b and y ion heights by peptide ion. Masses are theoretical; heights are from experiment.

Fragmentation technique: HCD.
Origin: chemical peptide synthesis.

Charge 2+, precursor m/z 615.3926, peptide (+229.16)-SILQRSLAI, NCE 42
132.10 <15> y1+
203.14 <22> y2+
317.20 <43> b1+
414.27 <35> b5++
430.29 <70> b2+
457.30 <3> y8++
457.78 <22> b6++
514.33 <17> b7++
543.37 <93> b3+
549.85 <17> b8++
559.36 <100> y5+
671.43 <41> b4+
687.41 <18> y6+
800.50 <21> y7+
913.58 <15> y8+

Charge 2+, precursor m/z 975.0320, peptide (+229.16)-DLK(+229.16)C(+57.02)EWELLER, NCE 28
175.12 <44> y1+
304.16 <4> y2+
345.20 <17> b1+
417.25 <5> y3+
458.28 <4> b2+
530.33 <18> y4+
552.81 <6> b5++
645.85 <7> b6++
659.37 <5> y5+
710.37 <31> b7++
746.40 <5> y9++
766.91 <25> b8++
802.94 <100> y10++
815.54 <8> b3+
823.45 <22> b9++
845.45 <21> y6+
887.98 <20> b10++
1104.61 <18> b5+
1134.52 <14> y8+
1290.69 <7> b6+
1419.73 <16> b7+
1491.78 <11> y9+
1532.82 <7> b8+
1604.87 <11> y10+
1645.90 <4> b9+
1774.94 <17> b10+

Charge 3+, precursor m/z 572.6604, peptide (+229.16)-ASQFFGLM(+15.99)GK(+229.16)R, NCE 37
175.12 <50> y1+
266.69 <12> y2++
295.20 <36> y3++
301.21 <38> b1+
388.24 <21> b2+
453.77 <5> y6++
516.30 <88> b3+
527.31 <7> y7++
589.40 <7> y3+
600.84 <2> y8++
663.37 <100> b4+
664.87 <2> y9++
708.39 <12> y10++
771.43 <14> b10++
810.43 <26> b5+
867.46 <90> b6+
906.54 <2> y6+
980.54 <21> b7+

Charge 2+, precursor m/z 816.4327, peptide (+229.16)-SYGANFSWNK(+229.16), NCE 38
317.20 <100> b1+
376.28 <83> y1+
480.27 <44> b2+
490.32 <71> y2+
537.29 <53> b3+
608.32 <45> b4+
676.40 <44> y3+
722.37 <68> b5+
763.43 <49> y4+
869.44 <38> b6+
910.50 <19> y5+
956.47 <35> b7+
1024.54 <17> y6+
1095.58 <7> y7+
1142.55 <10> b8+
1152.60 <17> y8+
1256.59 <12> b9+
1315.66 <12> y9+

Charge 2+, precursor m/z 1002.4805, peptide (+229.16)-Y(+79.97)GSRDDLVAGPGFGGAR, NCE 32
175.12 <34> y1+
246.16 <4> y2+
303.18 <8> y3+
360.20 <16> y4+
473.20 <11> b1+
507.27 <6> y5+
530.22 <3> b2+
564.29 <3> y6+
617.25 <3> b3+
661.34 <24> y7+
694.36 <4> y14++
718.36 <44> y8+
737.87 <5> y15++
766.38 <19> y16++
773.35 <14> b4+
789.40 <41> y9+
822.88 <5> b13++
851.40 <4> b14++
879.91 <5> b15++
888.38 <44> b5+
915.42 <15> b16++
1001.55 <100> y11+
1003.41 <80> b6+
1116.58 <48> y12+
1215.56 <22> b8+
1231.61 <11> y13+
1286.60 <15> b9+
1343.62 <11> b10+
1531.76 <3> y16+
1644.76 <3> b13+
1829.84 <7> b16+

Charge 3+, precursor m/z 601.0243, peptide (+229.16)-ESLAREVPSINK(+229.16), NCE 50
359.21 <55> b1+
376.28 <56> y1+
393.74 <33> b5++
394.25 <5> y5++
446.24 <100> b2+
458.26 <14> b6++
490.32 <46> y2+
507.79 <4> b7++
556.32 <4> b8++
559.33 <86> b3+
603.40 <12> y3+
630.37 <58> b4+
690.43 <20> y4+
786.47 <7> b5+
787.49 <23> y5+
915.51 <6> b6+
1014.58 <4> b7+

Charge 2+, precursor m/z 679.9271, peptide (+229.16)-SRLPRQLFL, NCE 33
279.17 <25> y2+
317.20 <9> b1+
420.27 <66> b5++
473.30 <50> b2+
484.30 <38> b6++
520.31 <6> y4+
521.83 <6> y8++
540.85 <38> b7++
586.39 <19> b3+
614.38 <100> b8++
773.47 <34> y6+
839.54 <6> b5+
886.55 <34> y7+

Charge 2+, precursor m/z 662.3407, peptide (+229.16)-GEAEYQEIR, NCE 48
175.12 <100> y1+
287.19 <18> b1+
288.20 <75> y2+
416.23 <42> b2+
417.25 <9> y3+
487.27 <35> b3+
545.30 <3> y4+
616.31 <81> b4+
708.37 <8> y5+
779.38 <17> b5+
837.41 <1> y6+
907.44 <8> b6+
908.45 <8> y7+
1036.48 <2> b7+
1037.49 <2> y8+

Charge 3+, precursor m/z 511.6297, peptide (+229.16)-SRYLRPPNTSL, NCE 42
132.10 <100> y1+
219.13 <70> y2+
237.16 <81> b2++
317.20 <11> b1+
318.69 <15> b3++
375.23 <41> b4++
453.28 <22> b5++
473.30 <7> b2+
550.33 <37> b7++
607.35 <15> b8++
608.84 <11> y10++
628.33 <41> y6+
636.37 <56> b3+
657.88 <11> b9++
749.45 <15> b4+
784.43 <11> y7+
897.52 <7> y8+
1060.58 <7> y9+